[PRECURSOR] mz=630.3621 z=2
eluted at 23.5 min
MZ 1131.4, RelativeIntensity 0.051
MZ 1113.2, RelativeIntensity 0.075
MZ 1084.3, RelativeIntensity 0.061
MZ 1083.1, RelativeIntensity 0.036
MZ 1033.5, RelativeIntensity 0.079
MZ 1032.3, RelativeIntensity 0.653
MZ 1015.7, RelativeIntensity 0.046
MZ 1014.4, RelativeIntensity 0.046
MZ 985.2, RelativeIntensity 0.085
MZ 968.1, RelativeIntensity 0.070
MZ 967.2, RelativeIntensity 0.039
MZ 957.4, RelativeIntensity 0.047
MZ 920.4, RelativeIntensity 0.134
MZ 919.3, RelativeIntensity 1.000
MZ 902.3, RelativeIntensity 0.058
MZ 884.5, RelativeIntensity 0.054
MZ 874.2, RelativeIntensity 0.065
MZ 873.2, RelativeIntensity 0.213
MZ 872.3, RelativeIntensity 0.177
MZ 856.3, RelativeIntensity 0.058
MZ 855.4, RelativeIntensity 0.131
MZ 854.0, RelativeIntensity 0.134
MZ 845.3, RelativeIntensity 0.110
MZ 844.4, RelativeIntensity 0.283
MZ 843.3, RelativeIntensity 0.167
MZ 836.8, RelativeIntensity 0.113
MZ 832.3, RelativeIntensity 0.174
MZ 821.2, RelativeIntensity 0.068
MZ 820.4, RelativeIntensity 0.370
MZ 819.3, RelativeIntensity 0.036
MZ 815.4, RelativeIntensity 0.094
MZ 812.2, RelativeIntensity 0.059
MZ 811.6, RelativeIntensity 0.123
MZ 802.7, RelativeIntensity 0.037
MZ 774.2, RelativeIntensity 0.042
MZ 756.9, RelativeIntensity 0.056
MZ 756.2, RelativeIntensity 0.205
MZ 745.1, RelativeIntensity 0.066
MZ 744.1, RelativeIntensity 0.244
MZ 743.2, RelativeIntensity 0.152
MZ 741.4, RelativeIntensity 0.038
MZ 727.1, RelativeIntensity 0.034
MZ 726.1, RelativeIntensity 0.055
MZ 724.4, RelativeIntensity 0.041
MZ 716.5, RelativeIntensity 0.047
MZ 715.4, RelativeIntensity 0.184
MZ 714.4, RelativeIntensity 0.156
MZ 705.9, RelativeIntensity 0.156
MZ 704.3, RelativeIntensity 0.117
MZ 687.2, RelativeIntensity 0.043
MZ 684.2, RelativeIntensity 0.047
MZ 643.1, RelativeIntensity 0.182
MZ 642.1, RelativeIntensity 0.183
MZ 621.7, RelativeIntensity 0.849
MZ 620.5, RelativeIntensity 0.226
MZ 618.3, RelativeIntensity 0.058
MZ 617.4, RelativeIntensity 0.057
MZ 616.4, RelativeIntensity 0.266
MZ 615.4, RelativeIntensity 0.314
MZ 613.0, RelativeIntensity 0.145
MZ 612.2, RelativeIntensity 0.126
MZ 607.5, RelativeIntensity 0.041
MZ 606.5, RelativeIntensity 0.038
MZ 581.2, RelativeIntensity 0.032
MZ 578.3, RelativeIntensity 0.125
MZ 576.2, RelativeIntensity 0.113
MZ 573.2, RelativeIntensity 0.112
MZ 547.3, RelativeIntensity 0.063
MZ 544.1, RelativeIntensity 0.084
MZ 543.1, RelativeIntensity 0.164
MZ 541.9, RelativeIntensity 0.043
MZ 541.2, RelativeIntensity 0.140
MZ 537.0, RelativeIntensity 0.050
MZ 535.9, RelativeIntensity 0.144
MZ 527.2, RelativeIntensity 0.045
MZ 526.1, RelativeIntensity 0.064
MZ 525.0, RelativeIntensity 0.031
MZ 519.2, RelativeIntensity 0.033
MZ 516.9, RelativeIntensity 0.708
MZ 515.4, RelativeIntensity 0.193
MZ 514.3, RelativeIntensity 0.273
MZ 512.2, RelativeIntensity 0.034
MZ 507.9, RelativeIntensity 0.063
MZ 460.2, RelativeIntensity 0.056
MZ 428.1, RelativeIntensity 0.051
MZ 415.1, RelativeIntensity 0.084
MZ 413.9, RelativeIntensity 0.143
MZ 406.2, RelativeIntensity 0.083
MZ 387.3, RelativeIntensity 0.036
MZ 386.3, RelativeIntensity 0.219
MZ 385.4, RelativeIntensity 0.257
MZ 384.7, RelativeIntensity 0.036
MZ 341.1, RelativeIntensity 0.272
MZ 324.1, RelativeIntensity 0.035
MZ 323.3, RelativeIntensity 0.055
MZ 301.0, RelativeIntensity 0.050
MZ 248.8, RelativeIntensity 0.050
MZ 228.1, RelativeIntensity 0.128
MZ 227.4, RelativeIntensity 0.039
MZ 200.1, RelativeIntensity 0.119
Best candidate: NLLSQQGIMKK
Certainty: near certain, 99%
PTMs: none | Formula: C54H98N16O16S | Theoretical neutral mass: 1258.7067 Da | Mass error: +2.3 ppm | Intensity explained: 30% | Taxon: Trichococcus patagoniensis
Assigned peaks: 200.1 a(2); 228.1 b(2); 341.1 b(3); 406.2 y(3); 428.1 b(4); 516.9 y(9)²⁺; 519.2 y(4); 573.2 y(10)²⁺; 576.2 y(5); 684.2 b(6); 687.2 y(6)-NH3; 704.3 y(6); 741.4 b(7); 832.3 y(7); 902.3 y(8)-NH3; 919.3 y(8); 920.4 y(8) 13C; 1014.4 y(9)-H2O; 1032.3 y(9); 1033.5 y(9) 13C

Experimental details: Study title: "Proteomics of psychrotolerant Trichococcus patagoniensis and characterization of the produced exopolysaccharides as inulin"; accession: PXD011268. The sample originates from Trichococcus patagoniensis. Experimental condition: strain: DSM 18806T; material: cells; treatment: growth at 30 °C; extract: French press lysate, in-gel tryptic digest; fraction: gel slice d. Enzyme used for proteolysis: trypsin. Fragmentation was carried out by CID, with LTQ Orbitrap as the instrument. Low-resolution MS/MS; allow 0.5 m/z on fragment masses.